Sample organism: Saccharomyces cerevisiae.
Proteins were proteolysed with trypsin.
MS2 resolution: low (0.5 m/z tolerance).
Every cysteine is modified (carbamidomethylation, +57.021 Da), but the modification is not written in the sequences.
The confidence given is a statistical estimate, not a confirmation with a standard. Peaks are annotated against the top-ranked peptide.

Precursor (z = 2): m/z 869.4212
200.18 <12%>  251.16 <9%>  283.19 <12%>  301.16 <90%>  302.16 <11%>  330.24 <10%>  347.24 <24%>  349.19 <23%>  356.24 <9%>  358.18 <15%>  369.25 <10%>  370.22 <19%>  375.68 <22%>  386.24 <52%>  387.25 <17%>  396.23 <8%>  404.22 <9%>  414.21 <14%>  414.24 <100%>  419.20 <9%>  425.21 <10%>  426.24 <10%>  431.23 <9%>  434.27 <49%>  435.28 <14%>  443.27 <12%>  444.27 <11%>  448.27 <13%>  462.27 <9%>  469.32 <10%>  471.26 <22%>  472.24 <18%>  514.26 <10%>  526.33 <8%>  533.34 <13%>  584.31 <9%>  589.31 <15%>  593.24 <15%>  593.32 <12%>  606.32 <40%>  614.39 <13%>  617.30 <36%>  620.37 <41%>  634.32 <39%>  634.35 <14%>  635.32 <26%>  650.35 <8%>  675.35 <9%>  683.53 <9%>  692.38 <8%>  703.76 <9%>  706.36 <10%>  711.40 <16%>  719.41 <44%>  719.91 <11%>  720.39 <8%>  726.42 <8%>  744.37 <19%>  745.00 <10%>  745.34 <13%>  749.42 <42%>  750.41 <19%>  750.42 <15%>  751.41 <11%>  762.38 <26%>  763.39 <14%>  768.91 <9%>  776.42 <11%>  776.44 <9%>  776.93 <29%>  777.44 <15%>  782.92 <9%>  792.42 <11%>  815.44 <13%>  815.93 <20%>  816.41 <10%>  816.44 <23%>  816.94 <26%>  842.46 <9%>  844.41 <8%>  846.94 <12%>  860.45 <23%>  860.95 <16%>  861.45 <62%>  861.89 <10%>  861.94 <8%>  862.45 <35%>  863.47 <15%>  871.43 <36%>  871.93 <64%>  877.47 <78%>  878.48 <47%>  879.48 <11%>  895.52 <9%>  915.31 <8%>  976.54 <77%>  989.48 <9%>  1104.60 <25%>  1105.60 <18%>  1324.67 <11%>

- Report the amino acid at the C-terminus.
  Arginine, symbol R.

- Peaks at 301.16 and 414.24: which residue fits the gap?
  The spacing of 113.08 matches leucine or isoleucine (L/I), whose residue mass is 113.08.

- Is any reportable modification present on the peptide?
  Negative.

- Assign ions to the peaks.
  b3-H2O (283.19), b3 (301.16), y3-NH3 (330.24), y3 (347.24), a4 (386.24), b4-H2O (396.23), b4 (414.24), y4 (434.27), y4 13C (435.28), a5 (443.27), b5 (471.26), y5 (533.34), a6 (606.32), b6-NH3 (617.30), y6 (620.37), b6 (634.32), y13(2+) (719.41), b7-H2O (744.37), y7 (749.42), y7 13C (750.41), b7 (762.38), b7 13C (763.39), y14(2+) (776.42), b8-NH3 (844.41), b8 (861.45), y8 (877.47), y8 13C (878.48), y9 (976.54), b9 (989.48), y10 (1104.60), y10 13C (1105.60), y12 (1324.67)

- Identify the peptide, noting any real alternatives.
  GENIGYQVQESVSTAR
Confidence: 0.99

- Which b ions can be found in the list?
  b3, b4, b5, b6, b7, b8 and b9.